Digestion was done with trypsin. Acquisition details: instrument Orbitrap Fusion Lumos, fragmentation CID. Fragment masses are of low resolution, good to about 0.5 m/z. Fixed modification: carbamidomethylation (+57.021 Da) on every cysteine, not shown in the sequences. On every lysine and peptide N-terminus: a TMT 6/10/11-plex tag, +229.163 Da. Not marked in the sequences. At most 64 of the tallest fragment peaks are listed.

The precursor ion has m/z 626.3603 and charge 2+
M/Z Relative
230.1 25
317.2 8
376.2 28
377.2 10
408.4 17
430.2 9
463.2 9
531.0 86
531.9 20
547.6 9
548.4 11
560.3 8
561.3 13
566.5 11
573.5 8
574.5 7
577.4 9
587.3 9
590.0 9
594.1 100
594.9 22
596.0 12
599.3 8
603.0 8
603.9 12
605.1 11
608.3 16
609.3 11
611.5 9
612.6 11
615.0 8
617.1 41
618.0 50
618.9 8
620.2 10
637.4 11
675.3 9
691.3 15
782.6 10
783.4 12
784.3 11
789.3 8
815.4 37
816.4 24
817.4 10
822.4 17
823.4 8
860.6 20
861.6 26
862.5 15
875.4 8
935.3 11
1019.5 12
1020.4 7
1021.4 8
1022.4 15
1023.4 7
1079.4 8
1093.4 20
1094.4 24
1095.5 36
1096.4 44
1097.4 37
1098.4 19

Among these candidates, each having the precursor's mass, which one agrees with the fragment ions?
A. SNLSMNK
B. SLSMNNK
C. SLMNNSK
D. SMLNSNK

C, i.e. SLMNNSK. Count the b and y ions that match: 3 for A, 6 for B, 11 for C and 7 for D.

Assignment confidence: near certain
Fragment annotation: [(376.2, "y1 +K"), (463.2, "y2 +S"), (577.4, "y3 +N"), (691.3, "y4 +N"), (822.4, "y5 +M"), (935.3, "y6 +L"), (317.2, "b1 +S"), (430.2, "b2 +L"), (561.3, "b3 +M"), (675.3, "b4 +N"), (789.3, "b5 +N"), (560.3, "y3-17"), (617.1, "parent-18^2"), (377.2, "y1+i"), (823.4, "y5+i")]